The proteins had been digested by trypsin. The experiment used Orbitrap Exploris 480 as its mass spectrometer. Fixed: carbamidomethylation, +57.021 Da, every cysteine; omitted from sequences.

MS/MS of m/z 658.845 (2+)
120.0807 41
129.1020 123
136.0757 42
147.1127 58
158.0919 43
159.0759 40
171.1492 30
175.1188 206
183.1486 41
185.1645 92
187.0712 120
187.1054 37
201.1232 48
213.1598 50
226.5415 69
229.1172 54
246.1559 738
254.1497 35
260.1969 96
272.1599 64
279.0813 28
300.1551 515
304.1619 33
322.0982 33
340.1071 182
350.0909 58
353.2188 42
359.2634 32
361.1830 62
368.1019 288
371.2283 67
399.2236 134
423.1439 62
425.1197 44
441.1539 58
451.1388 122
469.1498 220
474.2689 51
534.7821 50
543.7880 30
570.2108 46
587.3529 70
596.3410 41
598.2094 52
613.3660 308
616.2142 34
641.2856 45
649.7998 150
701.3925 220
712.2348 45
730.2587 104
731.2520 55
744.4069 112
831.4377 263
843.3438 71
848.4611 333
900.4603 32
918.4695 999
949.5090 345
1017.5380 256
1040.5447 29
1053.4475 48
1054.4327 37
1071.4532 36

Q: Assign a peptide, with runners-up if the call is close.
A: {"ADLVSSMPLVER": "very strong, 99%"}

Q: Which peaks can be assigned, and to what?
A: y1 at 175.12; y2 at 304.16; y5 at 613.37; y6 at 744.41; y7 at 831.44; y8 at 918.47; y9 at 1017.54; b2 at 187.07; b3 at 300.16; b4 at 399.22; y1-NH3 at 158.09; y5-NH3 at 596.34; y8-H2O at 900.46; a2 at 159.08; a3 at 272.16; a4 at 371.23; internal LV-CO at 185.16; internal DL-CO at 201.12; internal LV at 213.16; internal DL at 229.12

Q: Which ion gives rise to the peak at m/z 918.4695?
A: m/z 918.4695 represents y8, namely the last 8 residues (SSMPLVER), charge 1+.

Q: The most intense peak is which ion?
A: m/z 918.4695 corresponds to y8, i.e. the last 8 residues (SSMPLVER), charge 1+.